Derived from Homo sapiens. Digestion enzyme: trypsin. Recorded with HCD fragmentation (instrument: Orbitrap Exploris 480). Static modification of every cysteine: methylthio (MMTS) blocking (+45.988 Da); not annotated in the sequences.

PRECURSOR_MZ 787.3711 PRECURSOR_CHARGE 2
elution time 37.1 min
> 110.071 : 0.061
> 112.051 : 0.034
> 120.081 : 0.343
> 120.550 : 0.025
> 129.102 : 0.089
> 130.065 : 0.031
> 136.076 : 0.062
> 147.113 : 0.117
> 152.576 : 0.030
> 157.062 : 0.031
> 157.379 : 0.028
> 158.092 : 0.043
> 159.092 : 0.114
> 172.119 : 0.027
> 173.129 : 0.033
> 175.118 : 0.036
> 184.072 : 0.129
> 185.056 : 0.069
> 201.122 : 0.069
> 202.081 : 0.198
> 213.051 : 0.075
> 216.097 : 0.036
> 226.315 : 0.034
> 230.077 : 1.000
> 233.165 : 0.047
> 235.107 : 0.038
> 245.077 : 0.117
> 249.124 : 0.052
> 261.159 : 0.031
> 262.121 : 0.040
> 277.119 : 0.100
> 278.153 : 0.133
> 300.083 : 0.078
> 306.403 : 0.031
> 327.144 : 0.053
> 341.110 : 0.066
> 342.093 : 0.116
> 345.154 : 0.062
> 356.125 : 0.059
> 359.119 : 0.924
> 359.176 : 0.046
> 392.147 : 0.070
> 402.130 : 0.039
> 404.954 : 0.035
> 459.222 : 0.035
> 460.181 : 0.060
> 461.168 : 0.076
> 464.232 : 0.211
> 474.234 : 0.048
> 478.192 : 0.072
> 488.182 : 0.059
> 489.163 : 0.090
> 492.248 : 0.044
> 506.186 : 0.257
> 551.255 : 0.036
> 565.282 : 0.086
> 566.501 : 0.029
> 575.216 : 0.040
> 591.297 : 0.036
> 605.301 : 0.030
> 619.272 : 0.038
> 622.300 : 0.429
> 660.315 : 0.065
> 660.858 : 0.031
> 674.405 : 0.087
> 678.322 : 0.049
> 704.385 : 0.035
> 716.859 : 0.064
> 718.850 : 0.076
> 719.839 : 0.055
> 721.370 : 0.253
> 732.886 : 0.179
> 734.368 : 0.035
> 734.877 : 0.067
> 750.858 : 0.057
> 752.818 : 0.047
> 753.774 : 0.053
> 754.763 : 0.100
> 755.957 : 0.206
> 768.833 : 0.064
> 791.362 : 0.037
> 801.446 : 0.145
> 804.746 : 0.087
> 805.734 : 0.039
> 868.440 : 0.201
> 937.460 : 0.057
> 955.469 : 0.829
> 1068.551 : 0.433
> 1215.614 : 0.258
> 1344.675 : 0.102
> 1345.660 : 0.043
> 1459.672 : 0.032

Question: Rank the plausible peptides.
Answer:
1. NDEFISFVGTWMK	99%

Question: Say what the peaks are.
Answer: 120.081 is imm F | 129.102 is y1-H2O | 147.113 is y1 | 159.092 is imm W | 173.129 is int. IS-CO | 201.122 is int. IS | 202.081 is a2 | 213.051 is b2-NH3 | 230.077 is b2 | 233.165 is int. FI-CO | 235.107 is int. SF | 245.077 is int. DE | 249.124 is int. EF-CO | 261.159 is int. FI | 277.119 is int. EF | 278.153 is y2 | 327.144 is int. GTW-H2O | 341.110 is b3-H2O | 342.093 is b3-NH3 | 345.154 is int. GTW | 359.119 is b3 | 392.147 is int. DEF | 464.232 is y3 | 478.192 is a4 | 488.182 is b4-H2O | 489.163 is b4-NH3 | 506.186 is b4 | 565.282 is y4 | 619.272 is b5 | 622.300 is y5 | 721.370 is y6 | 868.440 is y7 | 937.460 is y8-H2O | 955.469 is y8 | 1068.551 is y9 | 1215.614 is y10 | 1344.675 is y11

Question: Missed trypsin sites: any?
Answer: No missed cleavages.

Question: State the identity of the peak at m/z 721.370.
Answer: The ion y6 gives the peak at m/z 721.370; it corresponds to the last 6 residues (VGTWMK), charge 1+.